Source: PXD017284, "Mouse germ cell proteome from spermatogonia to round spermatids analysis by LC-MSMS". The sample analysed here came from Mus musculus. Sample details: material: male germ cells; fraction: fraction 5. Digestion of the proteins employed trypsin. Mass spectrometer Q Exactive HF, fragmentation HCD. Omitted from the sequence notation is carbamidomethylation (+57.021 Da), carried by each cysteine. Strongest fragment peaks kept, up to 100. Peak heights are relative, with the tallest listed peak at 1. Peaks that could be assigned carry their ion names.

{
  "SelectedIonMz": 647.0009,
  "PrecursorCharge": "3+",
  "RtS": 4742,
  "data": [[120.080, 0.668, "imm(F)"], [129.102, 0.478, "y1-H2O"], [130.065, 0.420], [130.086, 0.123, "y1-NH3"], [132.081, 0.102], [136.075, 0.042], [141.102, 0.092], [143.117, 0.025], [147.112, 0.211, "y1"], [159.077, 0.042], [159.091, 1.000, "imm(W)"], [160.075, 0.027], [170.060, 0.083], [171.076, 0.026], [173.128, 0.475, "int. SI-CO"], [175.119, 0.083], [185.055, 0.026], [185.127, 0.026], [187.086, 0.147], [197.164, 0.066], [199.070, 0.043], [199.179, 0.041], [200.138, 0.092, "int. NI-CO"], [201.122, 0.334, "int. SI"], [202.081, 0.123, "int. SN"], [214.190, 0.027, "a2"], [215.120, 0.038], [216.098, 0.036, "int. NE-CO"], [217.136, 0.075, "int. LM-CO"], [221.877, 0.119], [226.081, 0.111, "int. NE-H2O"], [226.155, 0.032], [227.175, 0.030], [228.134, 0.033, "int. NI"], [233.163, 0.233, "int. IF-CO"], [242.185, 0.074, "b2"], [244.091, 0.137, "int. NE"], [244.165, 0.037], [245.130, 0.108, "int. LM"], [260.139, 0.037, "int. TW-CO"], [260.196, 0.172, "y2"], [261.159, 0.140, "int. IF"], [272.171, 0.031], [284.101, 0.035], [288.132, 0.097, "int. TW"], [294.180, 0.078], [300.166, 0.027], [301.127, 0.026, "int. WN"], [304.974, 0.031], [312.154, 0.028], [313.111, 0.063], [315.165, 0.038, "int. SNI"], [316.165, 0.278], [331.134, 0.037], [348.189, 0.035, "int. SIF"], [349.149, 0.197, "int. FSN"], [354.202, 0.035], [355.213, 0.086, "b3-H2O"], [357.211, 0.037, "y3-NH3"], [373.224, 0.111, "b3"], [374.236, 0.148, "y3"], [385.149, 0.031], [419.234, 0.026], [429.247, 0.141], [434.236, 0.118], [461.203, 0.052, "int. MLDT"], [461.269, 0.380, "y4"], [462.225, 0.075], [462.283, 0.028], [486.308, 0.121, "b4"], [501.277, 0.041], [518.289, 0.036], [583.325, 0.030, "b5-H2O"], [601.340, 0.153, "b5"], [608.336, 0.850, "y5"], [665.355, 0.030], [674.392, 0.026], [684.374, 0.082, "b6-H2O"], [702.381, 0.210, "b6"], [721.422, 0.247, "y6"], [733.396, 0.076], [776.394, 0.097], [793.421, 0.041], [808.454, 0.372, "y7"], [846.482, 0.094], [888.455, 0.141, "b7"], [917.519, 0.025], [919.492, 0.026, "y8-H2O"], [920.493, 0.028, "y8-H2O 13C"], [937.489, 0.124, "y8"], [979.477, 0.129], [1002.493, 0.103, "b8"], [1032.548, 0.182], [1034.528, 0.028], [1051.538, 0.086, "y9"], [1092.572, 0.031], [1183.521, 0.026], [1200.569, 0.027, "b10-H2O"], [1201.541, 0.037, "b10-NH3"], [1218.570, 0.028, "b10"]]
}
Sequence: KLMLDTWNESIFSNIK
Est. probability: 99%
Share of listed intensity explained: 71% | Cleavages seen: 14 of 15 | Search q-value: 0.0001 | Organism: Mus musculus | Stretches of unproven order: K1-L2